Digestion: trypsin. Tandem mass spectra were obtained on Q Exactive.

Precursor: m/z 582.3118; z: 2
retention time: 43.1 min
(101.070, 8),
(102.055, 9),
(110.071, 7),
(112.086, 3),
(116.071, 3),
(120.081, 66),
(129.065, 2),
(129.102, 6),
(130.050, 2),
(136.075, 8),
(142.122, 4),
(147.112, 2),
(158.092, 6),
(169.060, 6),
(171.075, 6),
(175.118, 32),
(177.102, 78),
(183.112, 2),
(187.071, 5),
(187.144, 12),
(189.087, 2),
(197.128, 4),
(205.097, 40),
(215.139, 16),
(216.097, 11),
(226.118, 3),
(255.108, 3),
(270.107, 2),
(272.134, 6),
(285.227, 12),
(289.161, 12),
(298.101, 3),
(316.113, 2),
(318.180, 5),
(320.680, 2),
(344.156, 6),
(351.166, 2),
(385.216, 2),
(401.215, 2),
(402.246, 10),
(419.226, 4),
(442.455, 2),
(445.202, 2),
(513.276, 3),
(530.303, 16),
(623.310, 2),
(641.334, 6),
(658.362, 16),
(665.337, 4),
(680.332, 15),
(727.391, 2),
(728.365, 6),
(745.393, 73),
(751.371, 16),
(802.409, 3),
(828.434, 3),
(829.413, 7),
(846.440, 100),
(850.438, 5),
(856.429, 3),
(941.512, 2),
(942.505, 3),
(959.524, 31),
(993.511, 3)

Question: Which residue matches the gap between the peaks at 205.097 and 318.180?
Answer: The two peaks differ by 113.083; this matches leucine or isoleucine (L/I), residue mass 113.084.

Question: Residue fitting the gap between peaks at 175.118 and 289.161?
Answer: They sit 114.043 apart, and that matches asparagine (N) (residue mass 114.043).

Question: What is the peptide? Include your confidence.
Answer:
- GFLTSQQLNR: 0.99

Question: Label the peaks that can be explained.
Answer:
175.118 y1 +R
289.161 y2 +N
402.246 y3 +L
530.303 y4 +Q
658.362 y5 +Q
745.393 y6 +S
846.440 y7 +T
959.524 y8 +L
205.097 b2 +GF
318.180 b3 +L
419.226 b4 +T
158.092 y1-NH3
272.134 y2-NH3
385.216 y3-NH3
513.276 y4-NH3
641.334 y5-NH3
728.365 y6-NH3
828.434 y7-H2O
829.413 y7-NH3
941.512 y8-H2O
942.505 y8-NH3
401.215 b4-H2O
177.102 a2
171.075 int TS-H2O
187.144 int LT-CO
189.087 int TS
197.128 int LT-H2O
215.139 int LT
216.097 int SQ
344.156 int SQQ
445.202 int TSQQ
101.070 immonium Q
112.086 immonium R-NH3
120.081 immonium F
Apparently also in the isolation window: EGEVAGSVFDR (2+, m/z 583.28): b2 187.071, b3 316.113, y5 623.310, y6 680.332, y7 751.371, y8 850.438